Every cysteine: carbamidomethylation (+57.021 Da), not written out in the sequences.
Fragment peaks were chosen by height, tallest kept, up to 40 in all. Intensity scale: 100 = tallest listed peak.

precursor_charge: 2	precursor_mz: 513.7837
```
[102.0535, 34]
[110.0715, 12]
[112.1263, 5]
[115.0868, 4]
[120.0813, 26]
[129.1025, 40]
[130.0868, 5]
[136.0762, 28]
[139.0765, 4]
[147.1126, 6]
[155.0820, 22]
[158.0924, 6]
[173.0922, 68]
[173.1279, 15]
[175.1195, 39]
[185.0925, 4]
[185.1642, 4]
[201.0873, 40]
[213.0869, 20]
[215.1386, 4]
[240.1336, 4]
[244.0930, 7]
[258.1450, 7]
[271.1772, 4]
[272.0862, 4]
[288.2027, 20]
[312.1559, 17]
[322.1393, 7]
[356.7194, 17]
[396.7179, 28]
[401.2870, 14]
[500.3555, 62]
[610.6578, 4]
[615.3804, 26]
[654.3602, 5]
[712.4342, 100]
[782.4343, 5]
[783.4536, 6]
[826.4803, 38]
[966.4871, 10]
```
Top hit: AENPDVILR 0.99
Formula: C44H75N13O15 | Theoretical neutral mass: 1025.5506 Da | Error: +2.2 ppm | Share of listed intensity explained: 67% | Backbone bonds with an ion: 7 of 8 | From protein: Iron compound ABC transporter periplasmic iron compound-binding protein (TPE_1650, S5ZNI2) | Location: 260-268 | Stretches of unproven order: A1-E2
Interpreted peaks: 102.0535 [immonium E] | 158.0924 [y1-NH3] | 173.0922 [a2] | 175.1195 [y1] | 185.0925 [internal PD-CO] | 201.0873 [b2] | 213.0869 [internal PD] | 244.0930 [internal EN] | 271.1772 [y2-NH3] | 288.2027 [y2] | 312.1559 [internal PDV] | 356.7194 [y6++] | 401.2870 [y3] | 500.3555 [y4] | 615.3804 [y5] | 712.4342 [y6] | 826.4803 [y7]

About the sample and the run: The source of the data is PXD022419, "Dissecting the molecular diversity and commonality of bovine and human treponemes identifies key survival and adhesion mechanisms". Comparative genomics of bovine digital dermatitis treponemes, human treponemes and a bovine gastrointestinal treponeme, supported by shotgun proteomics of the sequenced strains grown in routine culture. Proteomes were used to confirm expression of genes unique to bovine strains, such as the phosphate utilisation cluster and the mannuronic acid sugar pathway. Conditions of this sample: organism: Treponema pedis; material: cell pellet. Digestion enzyme: trypsin. Data were collected on Q Exactive.